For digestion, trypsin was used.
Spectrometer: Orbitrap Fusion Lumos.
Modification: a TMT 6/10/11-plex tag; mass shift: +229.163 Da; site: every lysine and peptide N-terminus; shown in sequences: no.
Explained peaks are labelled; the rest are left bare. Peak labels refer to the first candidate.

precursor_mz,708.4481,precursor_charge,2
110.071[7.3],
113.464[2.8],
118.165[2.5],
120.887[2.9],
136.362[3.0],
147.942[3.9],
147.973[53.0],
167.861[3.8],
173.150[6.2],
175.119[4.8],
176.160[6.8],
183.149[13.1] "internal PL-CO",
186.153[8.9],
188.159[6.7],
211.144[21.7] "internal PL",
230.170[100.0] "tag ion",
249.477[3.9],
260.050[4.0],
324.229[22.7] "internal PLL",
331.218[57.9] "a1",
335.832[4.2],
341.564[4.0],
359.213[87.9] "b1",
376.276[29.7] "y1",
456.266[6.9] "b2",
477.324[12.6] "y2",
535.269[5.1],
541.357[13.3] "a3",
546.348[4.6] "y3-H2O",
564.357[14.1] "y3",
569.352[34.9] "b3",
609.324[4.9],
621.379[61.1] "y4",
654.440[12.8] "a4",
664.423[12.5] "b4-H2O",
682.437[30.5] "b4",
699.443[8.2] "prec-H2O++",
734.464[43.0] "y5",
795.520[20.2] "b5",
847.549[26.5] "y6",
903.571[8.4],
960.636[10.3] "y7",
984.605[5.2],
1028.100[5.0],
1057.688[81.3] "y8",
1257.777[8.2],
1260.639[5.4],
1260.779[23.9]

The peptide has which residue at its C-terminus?
K, that is, lysine.

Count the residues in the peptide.
9 residues long.

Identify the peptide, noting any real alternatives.
EPLLIGSTK, 0.99

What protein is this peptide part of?
Fatty acid synthase (A0A8C0RN63), residues 513 to 521 (other genes whose proteins hold it: 3).

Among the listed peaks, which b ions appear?
b1, b2, b3, b4 and b5.